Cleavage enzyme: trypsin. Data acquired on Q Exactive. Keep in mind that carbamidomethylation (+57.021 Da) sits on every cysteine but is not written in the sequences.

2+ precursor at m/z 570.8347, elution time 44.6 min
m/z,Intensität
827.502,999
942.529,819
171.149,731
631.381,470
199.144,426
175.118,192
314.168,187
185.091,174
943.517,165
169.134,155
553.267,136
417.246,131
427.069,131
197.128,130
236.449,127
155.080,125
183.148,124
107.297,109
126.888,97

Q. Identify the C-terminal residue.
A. Arginine (R)

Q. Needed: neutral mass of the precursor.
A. 1139.655 Da, from (m/z − 1.00728) × 2.

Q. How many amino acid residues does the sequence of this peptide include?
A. Peptide length = 10 residues.

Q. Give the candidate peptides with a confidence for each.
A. VVDPVTLIER
Confidence: 99%

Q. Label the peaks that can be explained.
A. 169.13 (internal-PV-CO), 171.15 (a(2)+), 175.12 (y(1)+), 197.13 (internal-PV), 199.14 (b(2)+), 314.17 (b(3)+), 417.25 (y(3)+), 631.38 (y(5)+), 827.50 (y(7)+), 942.53 (y(8)+)

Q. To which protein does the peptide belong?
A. Methionine--tRNA ligase (metG, P37465), residues 319 to 328.